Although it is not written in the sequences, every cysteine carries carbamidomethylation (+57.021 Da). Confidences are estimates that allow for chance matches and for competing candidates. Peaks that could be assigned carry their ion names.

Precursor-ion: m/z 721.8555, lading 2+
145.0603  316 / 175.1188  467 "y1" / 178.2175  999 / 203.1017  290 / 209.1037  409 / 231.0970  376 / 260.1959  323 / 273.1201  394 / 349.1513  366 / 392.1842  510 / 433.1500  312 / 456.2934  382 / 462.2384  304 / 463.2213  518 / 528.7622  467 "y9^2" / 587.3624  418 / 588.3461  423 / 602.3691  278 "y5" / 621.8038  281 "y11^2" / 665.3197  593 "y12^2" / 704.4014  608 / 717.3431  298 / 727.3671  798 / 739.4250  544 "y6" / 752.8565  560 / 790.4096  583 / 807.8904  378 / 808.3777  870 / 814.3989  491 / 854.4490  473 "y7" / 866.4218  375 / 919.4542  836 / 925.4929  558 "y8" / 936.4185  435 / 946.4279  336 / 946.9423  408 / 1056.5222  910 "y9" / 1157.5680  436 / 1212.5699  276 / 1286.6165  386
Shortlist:
- LSADMADHSNLIR: 0.99
Mods: none; Chemical formula: C59H99N19O21S; Mass error: -1.3 ppm; Intensity explained: 24%; Cleavages seen: 8 of 12; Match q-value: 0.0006; Protein: BBSome complex member BBS2 (BBS2, Q9BXC9); Protein positions: 610-622; Precursor neutral mass: 1441.696 Da; Residues whose order the peaks leave open: A3-D4, S9-I12

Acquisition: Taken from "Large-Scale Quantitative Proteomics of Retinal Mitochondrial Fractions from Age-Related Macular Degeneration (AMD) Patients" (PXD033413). Origin (species): Homo sapiens. Sample conditions: material: retinal pigment epithelium, organelle-enriched fraction; clinical group: early AMD (Minnesota Grading System stage 2). Peptides were produced with trypsin as the protease. Mass spectrometer used: Orbitrap Fusion Lumos.